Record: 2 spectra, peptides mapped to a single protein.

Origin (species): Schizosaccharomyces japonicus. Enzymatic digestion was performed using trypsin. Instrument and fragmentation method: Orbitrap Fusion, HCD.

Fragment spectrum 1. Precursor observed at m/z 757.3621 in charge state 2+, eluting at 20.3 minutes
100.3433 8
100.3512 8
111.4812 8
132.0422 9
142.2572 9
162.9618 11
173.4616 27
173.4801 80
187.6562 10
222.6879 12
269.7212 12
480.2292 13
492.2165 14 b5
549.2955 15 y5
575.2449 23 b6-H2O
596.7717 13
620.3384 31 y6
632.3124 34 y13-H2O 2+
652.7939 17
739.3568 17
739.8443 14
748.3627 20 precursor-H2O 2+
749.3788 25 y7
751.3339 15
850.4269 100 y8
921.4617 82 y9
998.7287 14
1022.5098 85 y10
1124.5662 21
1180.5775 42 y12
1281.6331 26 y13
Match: MTTGTTATEASVTSR
Conf.: 99%

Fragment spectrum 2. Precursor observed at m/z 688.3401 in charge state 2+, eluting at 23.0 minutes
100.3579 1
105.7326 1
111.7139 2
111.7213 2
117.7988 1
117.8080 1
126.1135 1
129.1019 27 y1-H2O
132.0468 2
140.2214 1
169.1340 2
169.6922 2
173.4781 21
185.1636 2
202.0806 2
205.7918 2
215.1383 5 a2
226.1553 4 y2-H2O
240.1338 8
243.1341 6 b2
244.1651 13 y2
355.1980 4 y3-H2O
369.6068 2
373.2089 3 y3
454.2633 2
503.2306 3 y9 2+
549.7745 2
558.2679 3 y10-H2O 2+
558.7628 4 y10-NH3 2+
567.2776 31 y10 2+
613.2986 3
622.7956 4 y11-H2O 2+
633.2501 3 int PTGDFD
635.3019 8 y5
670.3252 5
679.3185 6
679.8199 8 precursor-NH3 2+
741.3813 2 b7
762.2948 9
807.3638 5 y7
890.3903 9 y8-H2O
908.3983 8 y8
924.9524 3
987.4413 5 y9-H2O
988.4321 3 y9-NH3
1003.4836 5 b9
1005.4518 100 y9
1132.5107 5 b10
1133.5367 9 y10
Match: LEKPTGDFDEPK
Conf.: 99%

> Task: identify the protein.
RNA polymerase II degradation factor 1 (def1, B6K1K5).

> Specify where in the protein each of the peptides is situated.
LEKPTGDFDEPK (193-204), MTTGTTATEASVTSR (205-219).

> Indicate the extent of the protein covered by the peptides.
The peptides include 27 of the 885 residues of the protein (3%).